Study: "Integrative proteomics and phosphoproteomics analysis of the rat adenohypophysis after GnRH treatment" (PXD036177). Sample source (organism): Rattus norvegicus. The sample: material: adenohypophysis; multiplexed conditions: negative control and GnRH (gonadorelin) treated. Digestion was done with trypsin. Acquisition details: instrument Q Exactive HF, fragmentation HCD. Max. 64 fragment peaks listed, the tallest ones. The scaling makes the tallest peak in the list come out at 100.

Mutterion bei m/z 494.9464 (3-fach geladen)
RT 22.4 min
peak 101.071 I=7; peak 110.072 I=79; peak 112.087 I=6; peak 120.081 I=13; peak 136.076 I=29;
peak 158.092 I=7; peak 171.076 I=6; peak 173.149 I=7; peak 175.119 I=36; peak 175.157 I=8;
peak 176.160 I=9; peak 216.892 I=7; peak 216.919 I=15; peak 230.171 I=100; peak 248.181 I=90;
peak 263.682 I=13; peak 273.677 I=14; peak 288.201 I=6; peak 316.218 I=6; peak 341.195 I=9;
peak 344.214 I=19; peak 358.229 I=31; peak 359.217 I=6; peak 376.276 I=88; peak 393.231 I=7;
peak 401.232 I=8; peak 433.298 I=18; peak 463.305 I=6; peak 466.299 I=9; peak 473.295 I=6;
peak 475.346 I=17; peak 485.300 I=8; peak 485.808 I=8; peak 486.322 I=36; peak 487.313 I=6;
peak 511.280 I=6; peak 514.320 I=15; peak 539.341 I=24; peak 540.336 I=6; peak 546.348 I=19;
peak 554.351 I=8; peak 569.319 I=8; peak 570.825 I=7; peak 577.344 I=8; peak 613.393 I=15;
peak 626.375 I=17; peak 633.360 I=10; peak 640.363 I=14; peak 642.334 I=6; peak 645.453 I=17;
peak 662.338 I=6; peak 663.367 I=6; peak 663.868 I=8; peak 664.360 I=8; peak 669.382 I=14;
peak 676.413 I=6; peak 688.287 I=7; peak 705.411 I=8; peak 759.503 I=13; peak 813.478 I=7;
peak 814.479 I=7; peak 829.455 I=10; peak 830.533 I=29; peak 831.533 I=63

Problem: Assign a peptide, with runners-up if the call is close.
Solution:
* (tmt)-QPVDSTSYK(tmt): 99%

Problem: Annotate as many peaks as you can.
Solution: Imm-Q 101.07, Imm-Y 136.08, whole tag 230.17, b1 358.23, y1 376.28, y2 539.34, b3 554.35, y3 626.38, b4 669.38

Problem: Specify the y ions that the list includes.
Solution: y1, y2 and y3.

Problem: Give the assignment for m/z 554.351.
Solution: The ion b3 gives the peak at m/z 554.351; it corresponds to the first 3 residues (QPV), charge 1+.

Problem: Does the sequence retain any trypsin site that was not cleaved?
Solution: Missed cleavages: none.